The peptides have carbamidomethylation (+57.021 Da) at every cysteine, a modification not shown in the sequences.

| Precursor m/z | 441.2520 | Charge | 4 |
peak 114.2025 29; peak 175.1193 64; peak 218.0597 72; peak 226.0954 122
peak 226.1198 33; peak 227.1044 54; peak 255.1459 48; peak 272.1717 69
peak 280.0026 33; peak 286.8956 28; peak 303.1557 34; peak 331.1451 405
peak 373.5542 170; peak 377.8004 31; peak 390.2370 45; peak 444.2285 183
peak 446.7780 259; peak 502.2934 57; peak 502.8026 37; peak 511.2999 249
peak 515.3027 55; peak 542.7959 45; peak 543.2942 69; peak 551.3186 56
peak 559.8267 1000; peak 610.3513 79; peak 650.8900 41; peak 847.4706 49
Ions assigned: 175.1193 y1, 272.1717 y2, 390.2370 y6++, 446.7780 y7++, 511.2999 y8++, 559.8267 y9++, 373.5542 y9+++, 610.3513 y10++, 218.0597 b2, 331.1451 b3, 444.2285 b4, 543.2942 b5, 255.1459 y2-NH3, 502.2934 y8-H2O++, 551.3186 y9-NH3++, 515.3027 a5, 227.1044 int(PE)
Proposed sequence: CGLLVTPELTRLHPR, probability 99%
Molecular formula: C77H132N24O21S
Monoisotopic mass: 1760.9720 Da
Matched intensity: 86%
Bonds covered: 10 of 14
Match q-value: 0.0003

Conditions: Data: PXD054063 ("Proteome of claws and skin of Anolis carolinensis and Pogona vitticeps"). Species in the dataset: Anolis carolinensis and Pogona vitticeps. Recorded for this sample: material: back skin. Proteins were subjected to digestion with trypsin. Instrument used: Orbitrap Exploris 480. Fragmentation used: HCD.